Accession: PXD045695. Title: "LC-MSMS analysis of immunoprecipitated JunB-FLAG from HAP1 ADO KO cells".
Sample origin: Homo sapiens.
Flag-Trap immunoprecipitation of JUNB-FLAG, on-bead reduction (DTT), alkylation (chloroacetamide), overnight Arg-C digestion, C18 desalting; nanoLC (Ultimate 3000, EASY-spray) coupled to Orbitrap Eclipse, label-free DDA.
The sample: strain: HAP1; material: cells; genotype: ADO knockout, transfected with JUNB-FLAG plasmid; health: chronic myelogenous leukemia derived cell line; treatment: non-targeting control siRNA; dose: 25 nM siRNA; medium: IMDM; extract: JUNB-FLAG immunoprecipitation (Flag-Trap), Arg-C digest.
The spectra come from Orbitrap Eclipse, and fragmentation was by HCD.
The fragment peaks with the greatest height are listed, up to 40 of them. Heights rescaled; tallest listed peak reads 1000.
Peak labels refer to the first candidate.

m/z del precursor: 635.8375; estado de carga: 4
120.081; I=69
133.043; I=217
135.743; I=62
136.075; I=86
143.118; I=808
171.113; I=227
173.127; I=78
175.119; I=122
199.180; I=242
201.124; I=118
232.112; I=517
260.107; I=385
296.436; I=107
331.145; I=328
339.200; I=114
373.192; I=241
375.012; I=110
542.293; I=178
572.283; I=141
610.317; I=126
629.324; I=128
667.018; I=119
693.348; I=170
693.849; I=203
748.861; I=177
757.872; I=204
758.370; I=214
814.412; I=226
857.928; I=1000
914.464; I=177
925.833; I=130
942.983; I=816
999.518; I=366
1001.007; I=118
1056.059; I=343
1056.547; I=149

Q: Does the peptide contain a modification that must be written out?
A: Yes: carbamidomethylation on C3.

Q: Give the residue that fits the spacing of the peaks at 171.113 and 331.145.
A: The gap comes to 160.032. The residue that fits is cysteine (C) with carbamidomethylation, residue mass 160.031.

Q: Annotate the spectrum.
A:
175.119	y1 +R
542.293	y4 +HMV
693.348	y11^2
757.872	y12^2 +E
814.412	y13^2 +L
857.928	y14^2 +S
572.283	y14^3
914.464	y15^2 +I
942.983	y16^2 +G
999.518	y17^2 +L
1056.059	y18^2 +L
171.113	b2 +GI
331.145	b3 +C[+57.0215]
748.861	y12-H2O^2
143.118	a2
173.127	internal IS-CO
201.124	internal IS
232.112	internal C[+57.0215]V-CO
260.107	internal C[+57.0215]V
373.192	internal IC[+57.0215]V
133.043	immonium C(cam)
693.849	y11^2 isotope
758.370	y12^2 isotope

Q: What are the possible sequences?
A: GIC[+57.0215]VLLGISLEDTQKELEHMVR
Conf.: 99%

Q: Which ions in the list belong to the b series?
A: b2 and b3.

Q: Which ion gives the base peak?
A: m/z 857.928, ion y14^2, the last 14 residues (SLEDTQKELEHMVR), charge 2+.

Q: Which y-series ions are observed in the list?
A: y1, y4, y11, y12, y13, y14, y15, y16, y17 and y18.

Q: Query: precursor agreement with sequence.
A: Taking 635.8357 as the calculated m/z, the error equals +2.8 ppm.